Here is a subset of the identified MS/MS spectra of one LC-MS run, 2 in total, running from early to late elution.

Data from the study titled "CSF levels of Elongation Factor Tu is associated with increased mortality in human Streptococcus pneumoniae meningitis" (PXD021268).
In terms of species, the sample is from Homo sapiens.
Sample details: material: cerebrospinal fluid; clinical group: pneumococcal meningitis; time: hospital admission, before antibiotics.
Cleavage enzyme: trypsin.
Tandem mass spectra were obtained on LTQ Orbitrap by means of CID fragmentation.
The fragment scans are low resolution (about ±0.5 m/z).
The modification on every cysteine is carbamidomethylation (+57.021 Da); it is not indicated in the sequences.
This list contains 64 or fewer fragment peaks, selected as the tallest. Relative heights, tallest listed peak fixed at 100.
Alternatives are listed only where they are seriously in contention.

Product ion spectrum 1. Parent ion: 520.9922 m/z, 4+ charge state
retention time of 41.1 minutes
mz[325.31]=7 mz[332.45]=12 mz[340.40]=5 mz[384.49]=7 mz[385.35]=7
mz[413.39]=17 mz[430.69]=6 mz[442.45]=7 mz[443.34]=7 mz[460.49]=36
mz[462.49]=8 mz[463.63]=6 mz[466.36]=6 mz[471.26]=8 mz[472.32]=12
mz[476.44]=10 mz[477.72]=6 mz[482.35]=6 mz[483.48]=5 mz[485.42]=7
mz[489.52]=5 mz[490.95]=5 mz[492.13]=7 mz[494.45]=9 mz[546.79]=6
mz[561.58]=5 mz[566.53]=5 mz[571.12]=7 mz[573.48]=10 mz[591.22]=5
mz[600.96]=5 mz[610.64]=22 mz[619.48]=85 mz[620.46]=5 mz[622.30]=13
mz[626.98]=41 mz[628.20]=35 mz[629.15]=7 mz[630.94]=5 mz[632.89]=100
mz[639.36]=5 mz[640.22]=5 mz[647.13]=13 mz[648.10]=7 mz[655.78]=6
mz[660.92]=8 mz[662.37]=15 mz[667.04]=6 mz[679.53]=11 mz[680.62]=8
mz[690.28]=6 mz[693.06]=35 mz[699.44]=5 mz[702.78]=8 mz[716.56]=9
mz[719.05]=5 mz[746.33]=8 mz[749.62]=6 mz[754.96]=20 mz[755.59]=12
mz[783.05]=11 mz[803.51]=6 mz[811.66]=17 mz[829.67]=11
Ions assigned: 332.45 -> y3 +ANK, 460.49 -> y4 +Q, 573.48 -> y5 +L, 619.48 -> y11++, 693.06 -> y12++ +F, 384.49 -> b4, 754.96 -> b14++, 811.66 -> b15++ +L, 610.64 -> y11-H2O++, 679.53 -> b7-H2O, 462.49 -> b9-H2O++
Putative IDs:
- ANPTVTLFPPSSEELQANK and a potassium ion in place of a proton (+37.956 Da), position not fixed by the fragments (90%)

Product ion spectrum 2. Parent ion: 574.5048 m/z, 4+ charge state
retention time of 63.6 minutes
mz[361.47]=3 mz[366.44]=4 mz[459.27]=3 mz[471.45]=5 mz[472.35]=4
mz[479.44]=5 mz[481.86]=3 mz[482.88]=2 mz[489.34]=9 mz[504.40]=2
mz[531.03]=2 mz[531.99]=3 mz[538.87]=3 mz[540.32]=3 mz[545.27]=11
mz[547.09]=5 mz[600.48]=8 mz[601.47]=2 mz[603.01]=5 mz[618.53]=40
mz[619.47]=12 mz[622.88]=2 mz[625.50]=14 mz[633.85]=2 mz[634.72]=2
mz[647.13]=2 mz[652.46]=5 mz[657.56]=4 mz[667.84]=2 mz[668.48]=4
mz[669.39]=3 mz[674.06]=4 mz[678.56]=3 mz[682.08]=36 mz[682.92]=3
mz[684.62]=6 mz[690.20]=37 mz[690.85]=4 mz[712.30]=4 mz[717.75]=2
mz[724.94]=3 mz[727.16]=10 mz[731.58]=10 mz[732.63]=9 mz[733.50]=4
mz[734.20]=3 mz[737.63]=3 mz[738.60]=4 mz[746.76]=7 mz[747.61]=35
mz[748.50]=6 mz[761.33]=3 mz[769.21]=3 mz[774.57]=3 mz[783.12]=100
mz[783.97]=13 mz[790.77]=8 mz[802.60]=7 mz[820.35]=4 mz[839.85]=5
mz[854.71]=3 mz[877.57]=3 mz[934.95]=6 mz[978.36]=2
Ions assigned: 361.47 -> y3 +TIK, 489.34 -> y4 +Q, 618.53 -> y5 +E, 731.58 -> y6 +I, 802.60 -> y7 +A, 657.56 -> b6, 625.50 -> b10++, 682.08 -> b11++ +I, 747.61 -> b12++ +M, 783.12 -> b13++ +A, 600.48 -> y5-H2O, 619.47 -> y5 isotope
Putative IDs:
- VQLSNDFDEYIMAIEQTIK with a calcium ion in place of two protons (+37.947 Da) (unlocalised) (90%)
From protein: Complement C3 (C3, P01024)